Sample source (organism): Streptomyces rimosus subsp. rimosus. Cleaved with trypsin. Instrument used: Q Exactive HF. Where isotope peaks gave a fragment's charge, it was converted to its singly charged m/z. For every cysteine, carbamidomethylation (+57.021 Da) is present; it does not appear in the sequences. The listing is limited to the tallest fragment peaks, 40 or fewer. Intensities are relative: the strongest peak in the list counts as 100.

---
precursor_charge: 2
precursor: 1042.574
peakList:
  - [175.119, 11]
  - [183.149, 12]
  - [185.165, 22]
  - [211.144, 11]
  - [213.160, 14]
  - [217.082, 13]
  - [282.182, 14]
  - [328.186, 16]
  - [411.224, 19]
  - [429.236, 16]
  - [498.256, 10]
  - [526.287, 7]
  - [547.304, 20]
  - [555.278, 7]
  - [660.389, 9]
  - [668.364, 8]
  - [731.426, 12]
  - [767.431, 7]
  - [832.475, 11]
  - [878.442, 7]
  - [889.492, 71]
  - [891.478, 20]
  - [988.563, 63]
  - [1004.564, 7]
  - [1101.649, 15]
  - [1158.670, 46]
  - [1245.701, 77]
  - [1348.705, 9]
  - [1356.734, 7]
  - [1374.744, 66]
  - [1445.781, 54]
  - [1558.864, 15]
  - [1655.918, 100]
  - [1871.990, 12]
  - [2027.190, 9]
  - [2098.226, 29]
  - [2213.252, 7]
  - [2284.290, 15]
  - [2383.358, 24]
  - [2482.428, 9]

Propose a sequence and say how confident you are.
VIDTPLAESGIVGTAIGMALR, 99%

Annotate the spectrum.
m/z 175.12: y1 +R
m/z 547.30: y5
m/z 660.39: y6 +I
m/z 731.43: y7 +A
m/z 832.48: y8 +T
m/z 889.49: y9 +G
m/z 988.56: y10 +V
m/z 1101.65: y11 +I
m/z 1158.67: y12 +G
m/z 1245.70: y13 +S
m/z 1374.74: y14 +E
m/z 1445.78: y15 +A
m/z 1558.86: y16 +L
m/z 1655.92: y17 +P
m/z 1871.99: y19 +DT
m/z 213.16: b2 +VI
m/z 328.19: b3 +D
m/z 429.24: b4 +T
m/z 526.29: b5 +P
m/z 1356.73: y14-H2O
m/z 411.22: b4-H2O
m/z 185.17: a2
m/z 183.15: internal PL-CO
m/z 211.14: internal PL
m/z 217.08: internal DT
m/z 282.18: internal PLA
m/z 498.26: internal PLAES
m/z 555.28: internal PLAESG

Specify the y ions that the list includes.
y1, y5, y6, y7, y8, y9, y10, y11, y12, y13, y14, y15, y16, y17 and y19.

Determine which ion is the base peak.
That's y17 at m/z 1655.918, in other words the last 17 residues (PLAESGIVGTAIGMALR), charge 1+.

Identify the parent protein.
3-methyl-2-oxobutanoate dehydrogenase subunit beta (bkdB3, A0ABY3Z2G3), residues 56 to 76.

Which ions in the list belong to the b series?
b2, b3, b4 and b5.